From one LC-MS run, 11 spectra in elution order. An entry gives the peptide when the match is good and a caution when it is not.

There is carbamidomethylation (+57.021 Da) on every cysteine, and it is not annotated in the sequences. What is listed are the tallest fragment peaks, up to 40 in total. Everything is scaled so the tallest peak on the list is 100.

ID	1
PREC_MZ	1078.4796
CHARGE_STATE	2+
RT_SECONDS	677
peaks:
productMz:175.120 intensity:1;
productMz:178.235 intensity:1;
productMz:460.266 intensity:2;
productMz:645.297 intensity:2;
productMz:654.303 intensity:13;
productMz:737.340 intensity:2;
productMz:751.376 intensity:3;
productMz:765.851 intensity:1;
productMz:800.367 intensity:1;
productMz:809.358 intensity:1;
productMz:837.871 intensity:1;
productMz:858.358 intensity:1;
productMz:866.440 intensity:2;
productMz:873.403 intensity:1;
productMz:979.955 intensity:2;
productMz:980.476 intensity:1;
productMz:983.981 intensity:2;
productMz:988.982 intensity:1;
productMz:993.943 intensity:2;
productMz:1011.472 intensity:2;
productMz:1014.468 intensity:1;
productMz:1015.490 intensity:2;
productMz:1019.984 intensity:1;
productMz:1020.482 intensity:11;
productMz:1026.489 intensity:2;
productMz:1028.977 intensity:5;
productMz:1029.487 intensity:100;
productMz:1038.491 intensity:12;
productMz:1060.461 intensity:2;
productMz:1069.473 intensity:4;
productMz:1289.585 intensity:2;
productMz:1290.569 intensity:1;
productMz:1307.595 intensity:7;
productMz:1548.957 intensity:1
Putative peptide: VAAAAGSGPS[Phospho]PPCSPGHDRER - 0.99
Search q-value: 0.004
Source protein: Phosphatidylinositol 4-kinase type 2-alpha (Pi4k2a, Q2TBE6)
Position in protein: 38-58
Labelled peaks:
| m/z | ion |
|---|---|
| 175.120 | y1 |
| 460.266 | y3 |
| 1307.595 | y11 |
| 654.303 | y11^2 |
| 858.358 | y15^2 |
| 1290.569 | y11-17 |
| 645.297 | y11-18^2 |
| 737.340 | y13-98^2 |
| 765.851 | y14-98^2 |
| 837.871 | y16-98^2 |
| 873.403 | y17-98^2 |
| 979.955 | y20-98^2 |
| 751.376 | b10-98 |
| 1029.487 | precursor-98^2 |
| 1069.473 | precursor-18^2 |

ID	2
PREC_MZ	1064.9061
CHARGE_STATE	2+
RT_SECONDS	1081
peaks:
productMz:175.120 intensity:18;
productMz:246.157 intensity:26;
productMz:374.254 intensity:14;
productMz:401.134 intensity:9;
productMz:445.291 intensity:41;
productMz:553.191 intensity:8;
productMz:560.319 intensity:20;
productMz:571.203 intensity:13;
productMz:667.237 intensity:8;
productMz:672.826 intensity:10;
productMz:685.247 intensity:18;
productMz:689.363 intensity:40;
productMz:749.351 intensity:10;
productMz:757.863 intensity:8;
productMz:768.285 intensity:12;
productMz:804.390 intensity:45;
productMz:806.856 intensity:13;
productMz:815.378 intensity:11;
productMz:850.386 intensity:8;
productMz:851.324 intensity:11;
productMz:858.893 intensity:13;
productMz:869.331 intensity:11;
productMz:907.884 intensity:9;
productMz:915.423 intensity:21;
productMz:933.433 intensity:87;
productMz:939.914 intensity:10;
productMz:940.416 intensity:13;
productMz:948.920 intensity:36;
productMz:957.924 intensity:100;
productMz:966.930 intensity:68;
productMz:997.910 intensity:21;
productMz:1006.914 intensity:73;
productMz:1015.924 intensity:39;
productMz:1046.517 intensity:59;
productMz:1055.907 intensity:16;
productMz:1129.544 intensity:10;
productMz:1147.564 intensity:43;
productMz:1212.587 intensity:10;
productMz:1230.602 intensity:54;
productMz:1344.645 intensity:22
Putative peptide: ESSDS[Phospho]TNT[Phospho]TIEDEDAKAR - 0.70 or ESSDST[Phospho]NT[Phospho]TIEDEDAKAR - 0.10 or ESS[Phospho]DSTNT[Phospho]TIEDEDAKAR - 0.10 or ESSDS[Phospho]TNTT[Phospho]IEDEDAKAR - 0.05
Source protein: Calcium/calmodulin-dependent protein kinase type II subunit beta (Camk2b, P28652)
Position in protein: 393-410
Labelled peaks (first sequence):
| m/z | ion |
|---|---|
| 175.120 | y1 |
| 246.157 | y2 |
| 374.254 | y3 |
| 445.291 | y4 |
| 560.319 | y5 |
| 689.363 | y6 |
| 804.390 | y7 |
| 933.433 | y8 |
| 1046.517 | y9 |
| 1147.564 | y10 |
| 915.423 | y8-18 |
| 1230.602 | y11-98 |
| 1344.645 | y12-98 |
| 672.826 | y12-98^2 |
| 806.856 | y14-98^2 |
| 907.884 | y16-98^2 |
| 401.134 | b4-18 |
| 1015.924 | precursor-98^2 |
| 1055.907 | precursor-18^2 |

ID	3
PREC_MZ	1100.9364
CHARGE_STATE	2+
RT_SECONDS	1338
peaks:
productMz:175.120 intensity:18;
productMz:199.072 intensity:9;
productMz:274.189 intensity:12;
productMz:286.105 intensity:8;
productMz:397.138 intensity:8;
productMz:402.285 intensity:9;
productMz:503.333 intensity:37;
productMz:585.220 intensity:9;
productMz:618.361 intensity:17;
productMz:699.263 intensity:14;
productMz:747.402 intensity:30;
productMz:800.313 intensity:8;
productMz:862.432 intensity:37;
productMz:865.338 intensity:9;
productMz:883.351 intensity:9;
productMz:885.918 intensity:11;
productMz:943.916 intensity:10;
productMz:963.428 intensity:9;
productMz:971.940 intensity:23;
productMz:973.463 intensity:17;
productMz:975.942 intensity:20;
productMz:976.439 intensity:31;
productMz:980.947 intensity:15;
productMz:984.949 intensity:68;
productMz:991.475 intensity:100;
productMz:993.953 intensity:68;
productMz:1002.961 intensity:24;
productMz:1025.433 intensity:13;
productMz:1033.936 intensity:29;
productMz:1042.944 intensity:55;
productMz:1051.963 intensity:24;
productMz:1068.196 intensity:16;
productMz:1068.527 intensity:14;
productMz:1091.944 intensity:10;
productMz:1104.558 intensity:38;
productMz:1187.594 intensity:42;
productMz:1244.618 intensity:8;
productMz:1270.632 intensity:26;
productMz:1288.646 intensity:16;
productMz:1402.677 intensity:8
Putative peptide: ESS[Phospho]ESTNTT[Phospho]IEDEDTKVR - 0.45 or ESSES[Phospho]TNTT[Phospho]IEDEDTKVR - 0.30 or ES[Phospho]SESTNTT[Phospho]IEDEDTKVR - 0.10 or ESSEST[Phospho]NTT[Phospho]IEDEDTKVR - 0.05
Source protein: Calcium/calmodulin-dependent protein kinase type II subunit alpha (Camk2a, P11798)
Position in protein: 329-346
Labelled peaks (first sequence):
| m/z | ion |
|---|---|
| 175.120 | y1 |
| 274.189 | y2 |
| 402.285 | y3 |
| 503.333 | y4 |
| 618.361 | y5 |
| 747.402 | y6 |
| 862.432 | y7 |
| 991.475 | y8 |
| 1104.558 | y9 |
| 973.463 | y8-18 |
| 1187.594 | y10-98 |
| 1288.646 | y11-98 |
| 1402.677 | y12-98 |
| 943.916 | y16-98^2 |
| 199.072 | b2-18 |
| 286.105 | b3-98 |

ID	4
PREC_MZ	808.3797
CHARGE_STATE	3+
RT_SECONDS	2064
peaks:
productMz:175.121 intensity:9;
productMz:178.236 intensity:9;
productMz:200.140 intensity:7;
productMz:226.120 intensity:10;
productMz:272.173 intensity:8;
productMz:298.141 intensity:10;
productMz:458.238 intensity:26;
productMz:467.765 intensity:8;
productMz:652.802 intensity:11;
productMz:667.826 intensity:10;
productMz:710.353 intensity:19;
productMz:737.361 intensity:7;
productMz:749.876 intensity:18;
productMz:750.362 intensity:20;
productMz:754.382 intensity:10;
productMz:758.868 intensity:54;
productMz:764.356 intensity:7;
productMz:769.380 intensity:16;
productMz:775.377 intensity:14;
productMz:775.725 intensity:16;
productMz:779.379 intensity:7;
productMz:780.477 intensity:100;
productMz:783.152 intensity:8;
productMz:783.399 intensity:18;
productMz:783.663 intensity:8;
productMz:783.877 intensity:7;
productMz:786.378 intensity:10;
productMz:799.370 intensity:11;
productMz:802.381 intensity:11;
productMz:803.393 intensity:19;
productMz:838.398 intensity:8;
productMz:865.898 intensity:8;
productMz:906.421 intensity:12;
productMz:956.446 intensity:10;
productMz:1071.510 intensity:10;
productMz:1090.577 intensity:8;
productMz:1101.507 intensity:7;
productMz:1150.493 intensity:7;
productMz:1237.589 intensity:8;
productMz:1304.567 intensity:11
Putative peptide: RKPS[Phospho]VPDTASPADDSFVDPGER - 0.35 or RKPSVPDT[Phospho]ASPADDSFVDPGER - 0.15 or RKPSVPDTAS[Phospho]PADDSFVDPGER - 0.10
Labelled peaks (first sequence):
| m/z | ion |
|---|---|
| 175.121 | y1 |
| 458.238 | y4 |
| 906.421 | y8 |
| 1304.567 | y12 |
| 652.802 | y12^2 |
| 802.381 | y7-17 |
| 467.765 | b9-98^2 |
| 1101.507 | b10-18 |
| 710.353 | b14-98^2 |
| 775.725 | precursor-98^3 |

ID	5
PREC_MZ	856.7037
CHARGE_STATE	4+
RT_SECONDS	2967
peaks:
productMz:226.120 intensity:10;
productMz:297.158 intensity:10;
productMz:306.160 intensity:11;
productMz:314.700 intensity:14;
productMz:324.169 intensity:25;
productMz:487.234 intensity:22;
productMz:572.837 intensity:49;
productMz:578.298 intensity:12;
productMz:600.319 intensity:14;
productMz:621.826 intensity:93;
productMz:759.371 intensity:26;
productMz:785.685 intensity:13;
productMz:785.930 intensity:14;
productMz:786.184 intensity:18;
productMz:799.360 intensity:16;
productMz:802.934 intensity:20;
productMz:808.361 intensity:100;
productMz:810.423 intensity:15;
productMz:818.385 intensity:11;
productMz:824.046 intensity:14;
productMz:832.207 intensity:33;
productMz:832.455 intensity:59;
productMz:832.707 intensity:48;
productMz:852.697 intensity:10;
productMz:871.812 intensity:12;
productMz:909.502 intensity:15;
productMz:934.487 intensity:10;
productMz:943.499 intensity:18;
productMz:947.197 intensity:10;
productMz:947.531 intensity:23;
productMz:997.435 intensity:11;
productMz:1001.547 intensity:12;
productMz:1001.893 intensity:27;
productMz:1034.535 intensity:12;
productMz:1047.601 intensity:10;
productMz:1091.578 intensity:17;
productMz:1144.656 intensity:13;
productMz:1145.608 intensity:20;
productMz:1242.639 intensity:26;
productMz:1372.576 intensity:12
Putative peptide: VSHYIINSSGPRPPVPPSPAQPPPGVS[Phospho]PSRLR - 0.90
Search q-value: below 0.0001
Source protein: Adapter molecule crk (Crk, Q64010)
Position in protein: 57-88
Labelled peaks:
| m/z | ion |
|---|---|
| 314.700 | y5^2 |
| 1242.639 | y11 |
| 621.826 | y11^2 |
| 324.169 | b3 |
| 487.234 | b4 |
| 600.319 | b5 |
| 578.298 | b11^2 |
| 802.934 | b15^2 |
| 943.499 | b18^2 |
| 1091.578 | b21^2 |
| 1047.601 | y10-98 |
| 1144.656 | y11-98 |
| 572.837 | y11-98^2 |
| 306.160 | b3-18 |
| 810.423 | b7-17 |
| 832.207 | precursor-98^4 |
| 226.120 | internal-QP |
| 297.158 | internal-PAQ |
| 832.455 | precursor-98^4 13C |
| 832.707 | precursor-98^4 13C2 |

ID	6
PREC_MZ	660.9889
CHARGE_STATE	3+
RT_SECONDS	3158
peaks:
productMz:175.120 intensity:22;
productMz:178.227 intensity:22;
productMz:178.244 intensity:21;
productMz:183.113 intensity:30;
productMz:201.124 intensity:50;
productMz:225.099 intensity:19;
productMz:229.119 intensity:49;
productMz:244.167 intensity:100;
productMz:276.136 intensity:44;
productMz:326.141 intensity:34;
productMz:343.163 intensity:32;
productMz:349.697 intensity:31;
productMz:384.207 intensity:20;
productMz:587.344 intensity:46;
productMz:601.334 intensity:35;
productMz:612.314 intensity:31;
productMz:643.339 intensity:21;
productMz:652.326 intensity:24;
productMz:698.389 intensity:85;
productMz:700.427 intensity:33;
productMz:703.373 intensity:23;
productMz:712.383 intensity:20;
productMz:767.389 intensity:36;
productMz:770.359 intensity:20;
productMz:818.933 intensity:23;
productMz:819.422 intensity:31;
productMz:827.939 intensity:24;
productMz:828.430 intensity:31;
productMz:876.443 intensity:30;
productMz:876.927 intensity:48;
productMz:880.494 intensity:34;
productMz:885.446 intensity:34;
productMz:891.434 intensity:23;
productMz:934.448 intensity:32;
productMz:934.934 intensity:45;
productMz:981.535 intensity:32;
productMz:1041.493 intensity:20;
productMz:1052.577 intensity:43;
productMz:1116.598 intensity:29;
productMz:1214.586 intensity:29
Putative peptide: LDNVSHTPSS[Phospho]YIETLPK - 0.50 or LDNVSHTPS[Phospho]SYIETLPK - 0.35 or LDNVSHT[Phospho]PSSYIETLPK - 0.05
Source protein: Nucleosome assembly protein 1-like 4 (Nap1l4, Q78ZA7)
Position in protein: 45-61
Labelled peaks (first sequence):
| m/z | ion |
|---|---|
| 244.167 | y2 |
| 587.344 | y5 |
| 700.427 | y6 |
| 1214.586 | y10 |
| 770.359 | y13^2 |
| 229.119 | b2 |
| 343.163 | b3 |
| 1116.598 | y10-98 |
| 885.446 | y16-98^2 |
| 201.124 | a2 |

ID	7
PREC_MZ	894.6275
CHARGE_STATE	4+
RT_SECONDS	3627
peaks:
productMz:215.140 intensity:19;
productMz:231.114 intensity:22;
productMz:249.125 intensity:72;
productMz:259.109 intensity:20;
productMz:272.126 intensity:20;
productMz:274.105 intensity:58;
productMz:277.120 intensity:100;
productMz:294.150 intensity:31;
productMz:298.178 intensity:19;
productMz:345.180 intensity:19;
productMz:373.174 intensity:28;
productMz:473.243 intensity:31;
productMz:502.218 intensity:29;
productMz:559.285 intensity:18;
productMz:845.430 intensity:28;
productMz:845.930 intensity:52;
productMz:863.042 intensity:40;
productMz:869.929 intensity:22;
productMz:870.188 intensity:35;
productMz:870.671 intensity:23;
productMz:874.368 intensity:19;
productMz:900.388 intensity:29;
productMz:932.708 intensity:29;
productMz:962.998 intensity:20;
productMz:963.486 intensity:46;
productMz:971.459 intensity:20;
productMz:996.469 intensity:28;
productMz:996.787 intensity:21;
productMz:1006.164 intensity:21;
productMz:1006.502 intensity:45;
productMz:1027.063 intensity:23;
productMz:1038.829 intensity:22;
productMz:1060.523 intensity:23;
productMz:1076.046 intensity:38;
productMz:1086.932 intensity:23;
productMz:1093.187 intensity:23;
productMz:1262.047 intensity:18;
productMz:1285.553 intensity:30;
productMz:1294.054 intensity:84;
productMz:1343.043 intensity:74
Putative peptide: EFITGDVEPTDAES[Phospho]AWHSENEEEDKLAGDM[Oxidation]K - 0.40 or EFITGDVEPT[Phospho]DAESAWHSENEEEDKLAGDM[Oxidation]K - 0.10 or EFITGDVEPTDAESAWHS[Phospho]ENEEEDKLAGDM[Oxidation]K - 0.10
Labelled peaks (first sequence):
| m/z | ion |
|---|---|
| 294.150 | y2 |
| 874.368 | y15^2 |
| 1343.043 | y23^2 |
| 277.120 | b2 |
| 345.180 | y3-64 |
| 1294.054 | y23-98^2 |
| 259.109 | b2-18 |
| 473.243 | b4-18 |
| 249.125 | a2 |
| 272.126 | internal-GDV |
| 274.105 | internal-TGD |
| 373.174 | internal-EDK |
| 502.218 | internal-EEDK |

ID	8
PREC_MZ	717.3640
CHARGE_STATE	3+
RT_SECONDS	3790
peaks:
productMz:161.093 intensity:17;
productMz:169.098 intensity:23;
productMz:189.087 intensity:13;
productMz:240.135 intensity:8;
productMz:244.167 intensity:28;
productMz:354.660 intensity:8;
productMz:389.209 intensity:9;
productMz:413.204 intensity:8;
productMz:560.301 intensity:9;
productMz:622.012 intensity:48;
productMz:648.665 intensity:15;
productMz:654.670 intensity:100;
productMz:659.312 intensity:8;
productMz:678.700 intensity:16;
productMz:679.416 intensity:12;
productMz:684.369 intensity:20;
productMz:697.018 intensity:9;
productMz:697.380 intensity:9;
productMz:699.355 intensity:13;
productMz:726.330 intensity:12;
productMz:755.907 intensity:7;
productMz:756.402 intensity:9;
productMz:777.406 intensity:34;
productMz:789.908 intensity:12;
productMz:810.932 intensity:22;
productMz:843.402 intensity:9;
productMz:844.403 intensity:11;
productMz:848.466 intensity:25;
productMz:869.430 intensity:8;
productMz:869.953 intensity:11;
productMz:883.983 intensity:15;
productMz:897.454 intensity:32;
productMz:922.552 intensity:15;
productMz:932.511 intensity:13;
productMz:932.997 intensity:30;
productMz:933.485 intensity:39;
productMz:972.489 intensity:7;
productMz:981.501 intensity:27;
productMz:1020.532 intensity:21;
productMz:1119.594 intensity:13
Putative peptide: TSPAGGTWSSVVSGVPRLS[Phospho]PK - 0.90
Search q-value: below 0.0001
Source protein: Ataxin-2 (Atxn2, O70305)
Position in protein: 635-655
Labelled peaks:
| m/z | ion |
|---|---|
| 244.167 | y2 |
| 777.406 | y6 |
| 389.209 | y6^2 |
| 933.485 | y8 |
| 1020.532 | y9 |
| 1119.594 | y10 |
| 560.301 | y10^2 |
| 789.908 | y14^2 |
| 897.454 | y17^2 |
| 981.501 | y19^2 |
| 654.670 | y19^3 |
| 189.087 | b2 |
| 922.552 | y9-98 |
| 848.466 | y17-98^2 |
| 883.983 | y18-98^2 |
| 932.511 | y19-98^2 |
| 972.489 | y19-18^2 |
| 161.093 | a2 |
| 169.098 | internal-PA |

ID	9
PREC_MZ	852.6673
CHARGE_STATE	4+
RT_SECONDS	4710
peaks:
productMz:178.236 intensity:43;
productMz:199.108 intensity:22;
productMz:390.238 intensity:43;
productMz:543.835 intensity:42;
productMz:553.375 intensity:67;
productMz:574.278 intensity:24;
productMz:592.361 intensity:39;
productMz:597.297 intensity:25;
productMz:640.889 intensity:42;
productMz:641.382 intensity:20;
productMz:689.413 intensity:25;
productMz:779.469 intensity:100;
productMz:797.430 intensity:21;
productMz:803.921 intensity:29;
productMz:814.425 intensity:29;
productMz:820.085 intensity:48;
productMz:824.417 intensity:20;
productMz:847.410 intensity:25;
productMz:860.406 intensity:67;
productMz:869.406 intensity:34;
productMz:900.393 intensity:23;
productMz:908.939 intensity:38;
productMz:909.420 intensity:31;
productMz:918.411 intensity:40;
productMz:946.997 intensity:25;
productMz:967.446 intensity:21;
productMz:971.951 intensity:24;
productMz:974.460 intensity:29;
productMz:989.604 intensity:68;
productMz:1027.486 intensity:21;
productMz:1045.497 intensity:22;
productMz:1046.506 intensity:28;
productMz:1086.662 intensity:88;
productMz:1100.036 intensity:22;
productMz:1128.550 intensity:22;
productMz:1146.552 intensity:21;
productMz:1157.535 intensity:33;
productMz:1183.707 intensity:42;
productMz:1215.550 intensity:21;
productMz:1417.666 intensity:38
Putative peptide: YSVHSIDTAATSTT[Phospho]PPGS[Phospho]PPPPPPLPEPPVLK - 0.40 or YSVHSIDTAATS[Phospho]TTPPGS[Phospho]PPPPPPLPEPPVLK - 0.30 or YSVHSIDTAATST[Phospho]TPPGS[Phospho]PPPPPPLPEPPVLK - 0.10
Source protein: Death-inducer obliterator 1 (Dido1, Q8C9B9)
Position in protein: 1239-1270
Labelled peaks (first sequence):
| m/z | ion |
|---|---|
| 553.375 | y5 |
| 779.469 | y7 |
| 390.238 | y7^2 |
| 989.604 | y9 |
| 1086.662 | y10 |
| 543.835 | y10^2 |
| 1183.707 | y11 |
| 592.361 | y11^2 |
| 640.889 | y12^2 |
| 689.413 | y13^2 |
| 946.997 | y18^2 |
| 1417.666 | y27^2 |
| 974.460 | b9 |
| 1045.497 | b10 |
| 1146.552 | b11 |
| 1027.486 | b10-18 |
| 1128.550 | b11-18 |
| 1215.550 | b12-18 |
| 918.411 | b18-98^2 |
| 1046.506 | b10 13C |

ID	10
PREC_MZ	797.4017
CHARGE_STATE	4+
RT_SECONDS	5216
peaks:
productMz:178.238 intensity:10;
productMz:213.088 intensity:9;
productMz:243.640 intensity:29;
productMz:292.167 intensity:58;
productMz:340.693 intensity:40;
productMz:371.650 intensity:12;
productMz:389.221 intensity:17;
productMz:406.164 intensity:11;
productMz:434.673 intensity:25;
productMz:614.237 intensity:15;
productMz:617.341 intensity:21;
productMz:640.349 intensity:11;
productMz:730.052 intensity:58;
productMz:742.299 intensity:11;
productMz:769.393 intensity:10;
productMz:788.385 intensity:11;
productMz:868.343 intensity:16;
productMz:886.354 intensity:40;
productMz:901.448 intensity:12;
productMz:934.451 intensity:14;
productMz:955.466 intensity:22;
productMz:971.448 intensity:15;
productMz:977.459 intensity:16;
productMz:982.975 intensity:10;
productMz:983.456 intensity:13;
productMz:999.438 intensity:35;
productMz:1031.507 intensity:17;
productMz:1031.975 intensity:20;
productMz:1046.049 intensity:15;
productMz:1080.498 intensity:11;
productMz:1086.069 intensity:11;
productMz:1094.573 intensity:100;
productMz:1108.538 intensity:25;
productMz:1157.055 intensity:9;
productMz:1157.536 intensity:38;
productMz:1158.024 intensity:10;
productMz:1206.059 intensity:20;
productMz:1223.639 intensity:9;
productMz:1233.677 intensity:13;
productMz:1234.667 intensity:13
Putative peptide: [Acetyl]-AHS[Phospho]PVQSGLPGMQNLKADPEELFTKLEK - 0.60
Labelled peaks:
| m/z | ion |
|---|---|
| 1233.677 | y10 |
| 617.341 | y10^2 |
| 1046.049 | y18^2 |
| 1094.573 | y19^2 |
| 730.052 | y19^3 |
| 614.237 | b5 |
| 742.299 | b6 |
| 371.650 | b6^2 |
| 886.354 | b8 |
| 999.438 | b9 |
| 977.459 | b18^2 |
| 1086.069 | y19-17^2 |
| 406.164 | b7-18^2 |
| 788.385 | b8-98 |
| 868.343 | b8-18 |
| 434.673 | b8-18^2 |
| 901.448 | b9-98 |
| 213.088 | internal-DP |

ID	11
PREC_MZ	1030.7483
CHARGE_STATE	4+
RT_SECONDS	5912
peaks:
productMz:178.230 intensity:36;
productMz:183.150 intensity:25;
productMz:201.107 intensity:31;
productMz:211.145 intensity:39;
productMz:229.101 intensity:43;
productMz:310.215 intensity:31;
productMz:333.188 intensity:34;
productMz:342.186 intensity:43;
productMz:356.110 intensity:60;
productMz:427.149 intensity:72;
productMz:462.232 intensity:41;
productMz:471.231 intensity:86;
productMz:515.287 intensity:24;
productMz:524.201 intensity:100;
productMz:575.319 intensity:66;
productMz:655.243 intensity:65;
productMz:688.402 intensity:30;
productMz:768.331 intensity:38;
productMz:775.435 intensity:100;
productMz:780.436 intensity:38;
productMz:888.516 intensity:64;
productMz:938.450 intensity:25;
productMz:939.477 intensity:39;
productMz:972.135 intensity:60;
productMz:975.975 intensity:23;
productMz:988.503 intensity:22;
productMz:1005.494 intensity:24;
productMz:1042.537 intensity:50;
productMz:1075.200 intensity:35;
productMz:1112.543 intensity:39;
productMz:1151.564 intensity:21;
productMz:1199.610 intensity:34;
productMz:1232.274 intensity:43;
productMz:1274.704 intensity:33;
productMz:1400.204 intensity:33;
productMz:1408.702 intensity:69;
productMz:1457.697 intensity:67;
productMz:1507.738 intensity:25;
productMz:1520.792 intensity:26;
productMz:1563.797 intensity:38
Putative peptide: [Gln->pyro-Glu]-QEDAPMIEPLVPEETKQS[Phospho]SGEKLMDGSEILSLLESAR - 0.40 or [Gln->pyro-Glu]-QEDAPMIEPLVPEETKQSS[Phospho]GEKLMDGSEILSLLESAR - 0.35 or [Gln->pyro-Glu]-QEDAPMIEPLVPEET[Phospho]KQSSGEKLMDGSEILSLLESAR - 0.15
Source protein: Band 4.1-like protein 3 (Epb41l3, Q9WV92)
Position in protein: 609-645
Labelled peaks (first sequence):
| m/z | ion |
|---|---|
| 333.188 | y3 |
| 462.232 | y4 |
| 575.319 | y5 |
| 688.402 | y6 |
| 775.435 | y7 |
| 888.516 | y8 |
| 1274.704 | y12 |
| 1457.697 | y26^2 |
| 972.135 | y26^3 |
| 1075.200 | y29^3 |
| 356.110 | b3 |
| 427.149 | b4 |
| 524.201 | b5 |
| 655.243 | b6 |
| 768.331 | b7 |
| 1408.702 | y26-98^2 |
| 183.150 | internal-PL-28 |
| 201.107 | internal-PM-28 |
| 211.145 | internal-PL |
| 229.101 | internal-PM |
| 310.215 | internal-PLV |
| 342.186 | internal-PMI |
| 471.231 | internal-PMIE |

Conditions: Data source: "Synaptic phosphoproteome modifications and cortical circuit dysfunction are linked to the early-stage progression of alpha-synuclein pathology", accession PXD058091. Material from Mus musculus was analysed. Recorded for this sample: strain: C57; material: sensorimotor cortex homogenate; treatment: alpha-synuclein preformed fibrils; time: 3 months post-injection; extract: phosphopeptide enrichment (PolyMAC). Protein digestion was performed with trypsin. The instrument in this experiment was Orbitrap Fusion Lumos; ions were fragmented by HCD.